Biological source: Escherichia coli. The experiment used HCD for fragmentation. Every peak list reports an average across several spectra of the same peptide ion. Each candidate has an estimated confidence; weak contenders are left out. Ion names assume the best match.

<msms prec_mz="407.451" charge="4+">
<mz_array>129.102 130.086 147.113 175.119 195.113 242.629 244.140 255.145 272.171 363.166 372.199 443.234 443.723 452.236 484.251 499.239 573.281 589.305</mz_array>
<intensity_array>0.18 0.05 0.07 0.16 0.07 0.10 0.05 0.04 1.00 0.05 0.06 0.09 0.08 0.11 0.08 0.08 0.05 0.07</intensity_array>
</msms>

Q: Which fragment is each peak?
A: 175.119 (y1 +R), 272.171 (y2 +P), 484.251 (y4 +PD), 242.629 (y4^2), 244.140 (b2 +SR), 372.199 (b3 +Q), 443.234 (b4 +A), 443.723 (b8^2), 255.145 (y2-17), 499.239 (b9-17^2)

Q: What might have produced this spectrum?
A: SRQAEKEGQEPDPR
Assignment confidence: near certain, 99%

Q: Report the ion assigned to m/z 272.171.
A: m/z 272.171 is identified as y2, representing the last 2 residues (PR), charge 1+.

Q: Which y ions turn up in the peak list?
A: y1, y2 and y4.

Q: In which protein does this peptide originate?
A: Phosphoenolpyruvate carboxylase (ppc, P00864), residues 850 to 863.